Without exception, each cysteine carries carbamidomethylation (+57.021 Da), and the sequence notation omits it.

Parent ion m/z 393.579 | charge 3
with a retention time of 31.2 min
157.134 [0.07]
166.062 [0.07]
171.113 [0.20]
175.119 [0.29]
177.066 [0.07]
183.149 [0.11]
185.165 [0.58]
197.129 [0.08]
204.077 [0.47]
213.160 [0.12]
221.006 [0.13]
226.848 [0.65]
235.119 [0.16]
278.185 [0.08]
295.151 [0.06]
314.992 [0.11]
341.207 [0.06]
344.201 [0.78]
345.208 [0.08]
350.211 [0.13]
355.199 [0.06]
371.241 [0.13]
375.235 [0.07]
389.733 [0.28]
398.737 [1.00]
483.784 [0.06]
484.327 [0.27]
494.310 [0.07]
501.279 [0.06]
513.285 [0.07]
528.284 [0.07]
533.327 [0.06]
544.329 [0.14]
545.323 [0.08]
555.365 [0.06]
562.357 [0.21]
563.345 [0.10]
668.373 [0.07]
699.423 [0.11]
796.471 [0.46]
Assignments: y5 562.357, y6 699.423, y6^2+ 350.211, y7 796.471, y7^2+ 398.737, y9^2+ 483.784, y10^2+ 533.327, b2 213.160, y5-NH3 545.323, y6-H2O^2+ 341.207, y7-H2O^2+ 389.733, a2 185.165, int. VA 171.113, int. VP 197.129, int. PH 235.119
Candidate: LVAVPHSKLSK
Confidence: 99%
Modified residues: none
Formula: C54H95N15O14
Share of listed intensity explained: 46%
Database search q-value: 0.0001
Organism: Escherichia coli
Precursor neutral mass: 1177.715 Da
Stretches of unproven order: A3-V4, S7-K11

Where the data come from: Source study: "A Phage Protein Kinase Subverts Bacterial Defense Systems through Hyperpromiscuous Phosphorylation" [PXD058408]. The biological source of the sample is Escherichia coli. The digestion used trypsin. The peptide ions were fragmented by HCD.